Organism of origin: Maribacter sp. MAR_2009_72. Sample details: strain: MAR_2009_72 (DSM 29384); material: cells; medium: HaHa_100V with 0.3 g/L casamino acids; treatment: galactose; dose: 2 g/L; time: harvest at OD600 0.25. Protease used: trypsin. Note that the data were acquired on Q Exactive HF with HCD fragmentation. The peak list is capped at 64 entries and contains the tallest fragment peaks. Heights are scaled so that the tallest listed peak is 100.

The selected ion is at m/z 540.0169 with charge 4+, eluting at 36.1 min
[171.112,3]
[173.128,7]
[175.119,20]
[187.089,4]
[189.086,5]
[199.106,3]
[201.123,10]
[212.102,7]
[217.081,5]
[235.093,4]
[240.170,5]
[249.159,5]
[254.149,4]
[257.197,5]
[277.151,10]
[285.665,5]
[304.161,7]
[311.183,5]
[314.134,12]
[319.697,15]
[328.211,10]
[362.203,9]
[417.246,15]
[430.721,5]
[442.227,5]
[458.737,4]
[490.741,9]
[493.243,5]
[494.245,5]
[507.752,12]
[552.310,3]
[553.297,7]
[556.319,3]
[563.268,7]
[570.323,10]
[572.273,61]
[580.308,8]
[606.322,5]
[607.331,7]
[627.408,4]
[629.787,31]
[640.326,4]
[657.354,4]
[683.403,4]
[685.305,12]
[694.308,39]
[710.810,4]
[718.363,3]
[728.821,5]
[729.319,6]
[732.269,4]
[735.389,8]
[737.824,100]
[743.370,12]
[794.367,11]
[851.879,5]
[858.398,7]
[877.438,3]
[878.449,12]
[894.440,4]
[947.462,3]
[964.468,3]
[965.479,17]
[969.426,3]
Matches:
1. KKPTDLSEDERDYYLER	0.99
Theoretical neutral mass: 2156.0386 Da
Share of listed intensity explained: 71%
Backbone bonds with an ion: 14 of 16
Measured neutral mass: 2156.038 Da
Order taken from the database: P3-T4
Ions assigned: 175.119 = y1; 304.161 = y2; 417.246 = y3; 580.308 = y4; 743.370 = y5; 858.398 = y6; 629.787 = y9^2+; 694.308 = y10^2+; 737.824 = y11^2+; 794.367 = y12^2+; 851.879 = y13^2+; 257.197 = b2; 570.323 = b5; 285.665 = b5^2+; 683.403 = b6; 507.752 = b9^2+; 572.273 = b10^2+; 685.305 = y10-H2O^2+; 728.821 = y11-H2O^2+; 240.170 = b2-NH3; 552.310 = b5-H2O; 553.297 = b5-NH3; 277.151 = b5-NH3^2+; 563.268 = b10-H2O^2+; 171.112 = internal PT-CO; 173.128 = internal LS-CO; 189.086 = internal TD-CO; 199.106 = internal PT; 201.123 = internal LS; 217.081 = internal TD; 314.134 = internal PTD; 442.227 = internal KPTD; 729.319 = y11-H2O^2+ 13C